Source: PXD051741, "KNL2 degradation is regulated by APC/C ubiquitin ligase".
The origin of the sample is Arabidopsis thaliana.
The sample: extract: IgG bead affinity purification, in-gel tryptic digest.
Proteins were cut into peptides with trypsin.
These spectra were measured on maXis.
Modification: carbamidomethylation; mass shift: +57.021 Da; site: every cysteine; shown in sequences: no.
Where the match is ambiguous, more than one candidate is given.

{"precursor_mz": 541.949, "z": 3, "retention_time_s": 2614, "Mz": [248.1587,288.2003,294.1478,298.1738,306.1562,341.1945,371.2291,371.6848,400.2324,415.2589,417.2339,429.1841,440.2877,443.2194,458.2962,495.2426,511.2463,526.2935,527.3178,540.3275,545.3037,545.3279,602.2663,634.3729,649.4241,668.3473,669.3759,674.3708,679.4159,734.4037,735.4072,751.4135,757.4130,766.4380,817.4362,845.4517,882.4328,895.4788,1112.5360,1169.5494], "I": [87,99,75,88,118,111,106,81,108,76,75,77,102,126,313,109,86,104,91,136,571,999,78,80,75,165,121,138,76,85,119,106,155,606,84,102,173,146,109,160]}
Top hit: LIADVGCEPILHMR
Est. probability: 90%
Molecular formula: C70H118N20O20S2
Monoisotopic mass: 1622.8273 Da
Share of listed intensity explained: 19%
Order taken from the database: L1-V5, G6-C7, M13-R14
Peaks accounted for: 306.1562 is y2+; 443.2194 is y3+; 669.3759 is y5+; 766.4380 is y6+; 895.4788 is y7+; 1112.5360 is y9+